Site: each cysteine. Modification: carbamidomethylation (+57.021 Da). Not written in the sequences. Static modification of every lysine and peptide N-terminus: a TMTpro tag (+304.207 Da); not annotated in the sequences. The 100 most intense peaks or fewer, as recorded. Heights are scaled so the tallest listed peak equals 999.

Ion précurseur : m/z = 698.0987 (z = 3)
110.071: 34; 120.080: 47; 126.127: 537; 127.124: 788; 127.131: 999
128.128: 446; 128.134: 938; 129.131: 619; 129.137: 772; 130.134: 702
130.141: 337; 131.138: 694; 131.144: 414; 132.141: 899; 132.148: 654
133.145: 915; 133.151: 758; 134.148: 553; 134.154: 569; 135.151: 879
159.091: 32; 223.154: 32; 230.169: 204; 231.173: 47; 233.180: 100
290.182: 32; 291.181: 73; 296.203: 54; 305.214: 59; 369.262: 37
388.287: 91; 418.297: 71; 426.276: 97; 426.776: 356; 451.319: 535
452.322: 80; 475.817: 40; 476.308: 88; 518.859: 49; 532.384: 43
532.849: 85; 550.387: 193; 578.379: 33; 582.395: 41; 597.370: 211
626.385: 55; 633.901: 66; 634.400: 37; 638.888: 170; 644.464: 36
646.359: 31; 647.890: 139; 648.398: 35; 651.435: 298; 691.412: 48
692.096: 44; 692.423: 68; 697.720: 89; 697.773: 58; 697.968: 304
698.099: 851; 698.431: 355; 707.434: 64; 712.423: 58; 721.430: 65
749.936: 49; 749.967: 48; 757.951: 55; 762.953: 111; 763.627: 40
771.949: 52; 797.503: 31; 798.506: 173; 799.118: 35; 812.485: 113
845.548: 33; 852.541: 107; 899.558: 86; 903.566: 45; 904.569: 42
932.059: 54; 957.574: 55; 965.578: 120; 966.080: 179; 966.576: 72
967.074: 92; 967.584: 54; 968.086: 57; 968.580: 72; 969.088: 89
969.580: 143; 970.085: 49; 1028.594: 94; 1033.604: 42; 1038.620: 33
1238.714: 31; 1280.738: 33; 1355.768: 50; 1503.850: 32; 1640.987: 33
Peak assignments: 451.319 is y1 +K; 550.387 is y2 +V; 651.435 is y3 +T; 798.506 is y4 +F; 899.558 is y5 +T; 1028.594 is y6 +E; 1355.768 is y9 +DVL; 369.262 is b1++ +K; 852.541 is b2 +D; 426.776 is b2++; 476.308 is b3++ +V; 532.849 is b4++ +L; 597.370 is b5++ +E; 647.890 is b6++ +T; 721.430 is b7++ +F; 771.949 is b8++ +T; 638.888 is b6-H2O++; 712.423 is b7-H2O++; 762.953 is b8-H2O++; 812.485 is b9-H2O++; 692.096 is prec-H2O+++; 692.423 is prec-NH3+++; 698.099 is prec+++; 120.080 is imm(F); 305.214 is intact tag; 126.127 is tag reporter; 127.124 is tag reporter; 127.131 is tag reporter; 128.128 is tag reporter; 128.134 is tag reporter; 129.131 is tag reporter; 129.137 is tag reporter; 130.134 is tag reporter; 130.141 is tag reporter; 131.138 is tag reporter; 131.144 is tag reporter; 132.141 is tag reporter; 132.148 is tag reporter; 133.145 is tag reporter; 133.151 is tag reporter; 134.148 is tag reporter; 134.154 is tag reporter; 135.151 is tag reporter; 452.322 is y1 M+1; 648.398 is b6++ M+1; 698.431 is prec+++ M+1
Best hit: KDVLETFTVK
Conf.: 99%
Runners-up: none found
Formula: C78[13C]21H165N15[15N]6O26; Explained intensity: 83%; Bond coverage: 9 of 9; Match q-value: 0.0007; Precursor neutral mass: 2091.274 Da; Stretches of unproven order: none

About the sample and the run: Material from Homo sapiens was analysed. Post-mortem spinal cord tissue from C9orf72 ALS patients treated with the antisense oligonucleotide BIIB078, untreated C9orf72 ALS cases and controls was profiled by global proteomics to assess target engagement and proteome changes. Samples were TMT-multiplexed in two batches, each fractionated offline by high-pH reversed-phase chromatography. Sample details: run type: fraction series; material: spinal cord tissue; extract: high-pH reversed-phase peptide fraction; fraction: 23. The protease here was trypsin. The measurements used Orbitrap Astral as the mass spectrometer and HCD for fragmentation.